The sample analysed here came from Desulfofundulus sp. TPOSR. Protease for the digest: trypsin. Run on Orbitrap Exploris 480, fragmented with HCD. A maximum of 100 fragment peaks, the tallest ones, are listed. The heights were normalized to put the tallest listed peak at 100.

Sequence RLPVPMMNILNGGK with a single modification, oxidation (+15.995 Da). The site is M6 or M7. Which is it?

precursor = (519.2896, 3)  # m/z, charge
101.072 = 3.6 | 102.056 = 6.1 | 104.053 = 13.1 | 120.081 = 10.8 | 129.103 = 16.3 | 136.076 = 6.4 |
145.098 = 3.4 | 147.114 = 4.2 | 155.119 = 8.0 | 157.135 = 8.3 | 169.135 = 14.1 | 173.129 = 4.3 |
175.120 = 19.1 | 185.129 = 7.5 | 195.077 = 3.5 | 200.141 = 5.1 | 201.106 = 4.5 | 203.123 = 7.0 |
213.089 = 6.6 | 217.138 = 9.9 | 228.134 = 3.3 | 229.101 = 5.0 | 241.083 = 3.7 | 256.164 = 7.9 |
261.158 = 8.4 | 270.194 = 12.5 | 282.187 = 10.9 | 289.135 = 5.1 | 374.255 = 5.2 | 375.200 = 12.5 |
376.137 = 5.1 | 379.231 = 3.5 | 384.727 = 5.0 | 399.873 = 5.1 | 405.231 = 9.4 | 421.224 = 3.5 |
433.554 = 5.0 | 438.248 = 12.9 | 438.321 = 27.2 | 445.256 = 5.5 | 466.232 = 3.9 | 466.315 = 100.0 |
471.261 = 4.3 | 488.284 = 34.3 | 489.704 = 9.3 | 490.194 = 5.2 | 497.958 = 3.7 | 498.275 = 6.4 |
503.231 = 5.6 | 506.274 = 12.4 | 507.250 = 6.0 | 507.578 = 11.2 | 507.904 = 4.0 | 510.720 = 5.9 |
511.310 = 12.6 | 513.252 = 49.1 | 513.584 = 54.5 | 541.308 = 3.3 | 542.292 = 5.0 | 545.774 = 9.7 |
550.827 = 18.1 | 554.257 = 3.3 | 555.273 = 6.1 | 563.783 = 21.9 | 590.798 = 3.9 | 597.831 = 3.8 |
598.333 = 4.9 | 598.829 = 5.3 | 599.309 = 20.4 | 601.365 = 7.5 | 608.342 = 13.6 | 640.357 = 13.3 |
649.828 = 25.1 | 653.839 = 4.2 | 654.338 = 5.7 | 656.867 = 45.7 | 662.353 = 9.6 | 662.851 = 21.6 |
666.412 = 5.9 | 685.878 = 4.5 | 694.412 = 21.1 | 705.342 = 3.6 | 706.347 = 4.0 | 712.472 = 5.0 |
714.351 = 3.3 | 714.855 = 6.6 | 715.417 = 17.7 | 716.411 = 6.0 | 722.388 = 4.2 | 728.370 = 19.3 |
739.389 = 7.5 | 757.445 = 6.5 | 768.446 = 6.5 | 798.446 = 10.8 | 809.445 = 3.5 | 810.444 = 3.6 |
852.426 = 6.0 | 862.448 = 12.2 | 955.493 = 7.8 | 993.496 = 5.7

M7 is the site: RLPVPMM(+15.99)NILNGGK. The site that agrees with b6 at 694.412 and y8 at 862.448 is M7 and not M6.

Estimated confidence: 99%
What each peak is:
  147.11 y1
  261.16 y3
  375.20 y4
  488.28 y5
  601.37 y6
  715.42 y7
  862.45 y8
  993.50 y9
  545.77 y10^2+
  270.19 b2
  466.32 b4
  282.19 b5^2+
  694.41 b6
  421.22 b7^2+
  955.49 b8
  129.10 y1-H2O
  471.26 y5-NH3
  798.45 y8-CH4SO
  175.12 b3-H2O^2+
  438.32 a4
  666.41 a6
  497.96 prec-CH4SO^3+
  376.14 int. PMM(+15.99)
  104.05 M immonium